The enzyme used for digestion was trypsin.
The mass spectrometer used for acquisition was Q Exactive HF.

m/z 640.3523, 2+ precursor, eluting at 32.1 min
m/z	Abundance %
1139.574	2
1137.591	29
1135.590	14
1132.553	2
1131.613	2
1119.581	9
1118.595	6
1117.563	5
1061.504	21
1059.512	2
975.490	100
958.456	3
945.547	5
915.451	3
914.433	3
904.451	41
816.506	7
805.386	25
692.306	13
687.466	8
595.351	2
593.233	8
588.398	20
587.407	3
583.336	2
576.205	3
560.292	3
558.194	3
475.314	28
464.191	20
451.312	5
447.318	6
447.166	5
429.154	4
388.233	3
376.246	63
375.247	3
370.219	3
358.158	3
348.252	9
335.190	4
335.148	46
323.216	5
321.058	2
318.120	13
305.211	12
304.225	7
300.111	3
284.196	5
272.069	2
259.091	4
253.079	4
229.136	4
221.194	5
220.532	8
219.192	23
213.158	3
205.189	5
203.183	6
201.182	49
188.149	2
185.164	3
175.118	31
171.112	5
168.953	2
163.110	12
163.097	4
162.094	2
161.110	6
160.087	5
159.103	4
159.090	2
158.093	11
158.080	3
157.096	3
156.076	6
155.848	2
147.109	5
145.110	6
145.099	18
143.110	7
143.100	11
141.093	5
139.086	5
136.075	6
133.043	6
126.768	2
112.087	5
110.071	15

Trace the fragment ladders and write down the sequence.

Precursor m/z = 640.3523, charge = 2+, neutral mass = 1278.690 Da.

Series: y; read from: C-terminus; start: water plus a proton (19.018):
y1 175.118: +156.100 = R
y2 335.148: +160.030 = C(+57.02)
y3 464.191: +129.043 = E
y4 593.233: +129.042 = E
y5 692.306: +99.073 = V
y6 805.386: +113.080 = L/I
y7 904.451: +99.065 = V
Between the last y ion and the whole peptide (MH+): 375.25 = A with the terminal +304.21

Here is the b series, read from the N-terminus and starting from a proton (1.007):
b1 376.246: +375.239 = A with the terminal +304.21
b2 475.314: +99.068 = V
b3 588.398: +113.084 = L/I
b4 687.466: +99.068 = V
b5 816.506: +129.040 = E
b6 945.547: +129.041 = E
The whole peptide (MH+ - H2O) lies 316.14 above the last b ion, matching tentatively C(+57.02) + R, order unknown

The match is (+304.21)-AVLVEEC(+57.02)R (calculated mass 1278.691 Da). Caveat: nothing in these steps tells L from I.

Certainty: 0.99
Annotation: 112.087 = Imm-R-NH3, 133.043 = Imm-C(cam), 158.093 = y1-NH3, 175.118 = y1, 185.164 = internal VL-CO, 213.158 = internal VL, 259.091 = internal EE, 305.211 = cleaved tag, 318.120 = y2-NH3, 335.148 = y2, 348.252 = a1, 358.158 = internal VEE, 376.246 = b1, 447.166 = y3-NH3, 447.318 = a2, 464.191 = y3, 475.314 = b2, 576.205 = y4-NH3, 588.398 = b3, 593.233 = y4, 687.466 = b4, 692.306 = y5, 805.386 = y6, 816.506 = b5, 904.451 = y7, 945.547 = b6